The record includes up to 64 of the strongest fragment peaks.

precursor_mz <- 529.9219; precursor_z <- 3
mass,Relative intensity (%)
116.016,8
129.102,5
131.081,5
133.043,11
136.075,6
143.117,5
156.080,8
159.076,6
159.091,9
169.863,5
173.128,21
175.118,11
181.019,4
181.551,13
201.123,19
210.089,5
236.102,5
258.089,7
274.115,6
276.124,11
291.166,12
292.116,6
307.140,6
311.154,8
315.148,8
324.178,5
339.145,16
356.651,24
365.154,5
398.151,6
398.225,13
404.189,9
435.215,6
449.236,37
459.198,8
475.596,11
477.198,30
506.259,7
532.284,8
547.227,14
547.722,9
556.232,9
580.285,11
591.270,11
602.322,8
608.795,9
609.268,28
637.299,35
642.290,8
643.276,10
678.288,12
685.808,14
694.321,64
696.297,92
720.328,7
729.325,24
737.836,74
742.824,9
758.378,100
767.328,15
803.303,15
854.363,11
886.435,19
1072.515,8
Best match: LSNGGSWQPEKNDR
Confidence: 0.99
Cleavages seen: 9 of 13
Fragment assignments:
immonium W: 159.091
a2: 173.128
y1: 175.118
b2: 201.123
y3: 404.189
internal GSWQ: 459.198
y4: 532.284
y11^2+: 637.299
y12-17^2+: 685.808
y12^2+: 694.321
y13-17^2+: 729.325
y13^2+: 737.836
y6: 758.378
y7: 886.435
y8: 1072.515

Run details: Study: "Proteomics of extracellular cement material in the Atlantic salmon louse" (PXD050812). Organism of origin: Lepeophtheirus salmonis. The study characterises major vault protein paralogues in the salmon louse and their expression across tissues. A single gel band at about 100 kDa from cement of adult female lice was analysed by proteomics to identify the protein. Sample details: material: cement (egg string material); time: adult female; extract: SDS-PAGE gel band at 100 kDa. Peptides were produced with trypsin as the protease. The measurements used Orbitrap Eclipse as the mass spectrometer and HCD for fragmentation.